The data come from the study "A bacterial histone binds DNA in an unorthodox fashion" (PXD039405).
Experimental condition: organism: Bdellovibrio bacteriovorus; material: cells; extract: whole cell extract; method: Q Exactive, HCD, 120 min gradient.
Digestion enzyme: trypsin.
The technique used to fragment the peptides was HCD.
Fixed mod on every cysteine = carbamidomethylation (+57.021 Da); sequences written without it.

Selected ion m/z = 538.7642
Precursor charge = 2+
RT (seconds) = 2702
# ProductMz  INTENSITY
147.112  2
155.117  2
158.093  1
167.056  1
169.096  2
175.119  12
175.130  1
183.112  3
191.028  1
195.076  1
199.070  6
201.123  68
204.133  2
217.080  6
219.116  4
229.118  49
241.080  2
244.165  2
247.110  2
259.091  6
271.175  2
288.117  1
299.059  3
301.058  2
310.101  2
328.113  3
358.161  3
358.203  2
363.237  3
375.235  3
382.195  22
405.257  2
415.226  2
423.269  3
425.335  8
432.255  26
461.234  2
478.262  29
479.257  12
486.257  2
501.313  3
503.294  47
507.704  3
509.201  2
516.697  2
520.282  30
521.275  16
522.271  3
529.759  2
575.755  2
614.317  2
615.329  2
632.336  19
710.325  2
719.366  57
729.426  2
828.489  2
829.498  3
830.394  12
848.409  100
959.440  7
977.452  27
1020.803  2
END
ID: VEESEAGSLR
Confidence: confident, 99%
Error: -0.7 ppm
Explained intensity: 70%
Bond coverage: 8 of 9
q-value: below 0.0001
Protein: Glucose-6-phosphate isomerase (B9G79_14760, A0A1Z3NBC0)
Position in protein: 302-311
Species: Bdellovibrio bacteriovorus
Neutral mass: 1075.514 Da
Labelled peaks:
158.093  y1-NH3
175.119  y1
199.070  int ES-H2O
201.123  a2
217.080  int ES
229.118  b2
241.080  int EE-H2O
259.091  int EE
271.175  y2-NH3
288.117  int SEA
358.161  b3
375.235  y3
415.226  y4-NH3
432.255  y4
503.294  y5
529.759  precursor-H2O++
632.336  y6
719.366  y7
830.394  y8-H2O
848.409  y8
959.440  y9-H2O
977.452  y9